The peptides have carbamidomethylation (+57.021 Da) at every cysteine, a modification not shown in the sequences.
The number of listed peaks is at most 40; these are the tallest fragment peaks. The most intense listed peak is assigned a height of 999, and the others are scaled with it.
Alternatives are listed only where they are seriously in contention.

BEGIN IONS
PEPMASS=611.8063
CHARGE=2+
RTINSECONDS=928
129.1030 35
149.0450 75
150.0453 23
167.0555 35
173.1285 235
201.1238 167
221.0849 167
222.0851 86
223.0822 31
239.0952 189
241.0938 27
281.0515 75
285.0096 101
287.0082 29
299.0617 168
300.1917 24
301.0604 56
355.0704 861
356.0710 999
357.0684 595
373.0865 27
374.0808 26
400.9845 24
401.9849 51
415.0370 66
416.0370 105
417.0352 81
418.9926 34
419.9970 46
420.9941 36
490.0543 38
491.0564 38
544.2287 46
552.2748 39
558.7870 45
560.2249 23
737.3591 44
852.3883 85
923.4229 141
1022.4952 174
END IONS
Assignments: 552.2748 (y5), 737.3591 (y7 +NA), 852.3883 (y8 +D), 923.4229 (y9 +A), 1022.4952 (y10 +V), 201.1238 (b2 +TV), 300.1917 (b3 +V), 129.1030 (y1-H2O), 173.1285 (a2)
Ranked matches:
* TVVADNAGQGYK: 90%
PTMs: none
Chemical formula: C52H83N15O19
Precursor error: -0.8 ppm
Share of listed intensity explained: 18%
Bond coverage: 5 of 11
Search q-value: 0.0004
Order taken from the database: T1-V2, N6-A7, G8-K12

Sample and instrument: Protease for the digest: trypsin. Measured on LTQ Orbitrap Elite (HCD).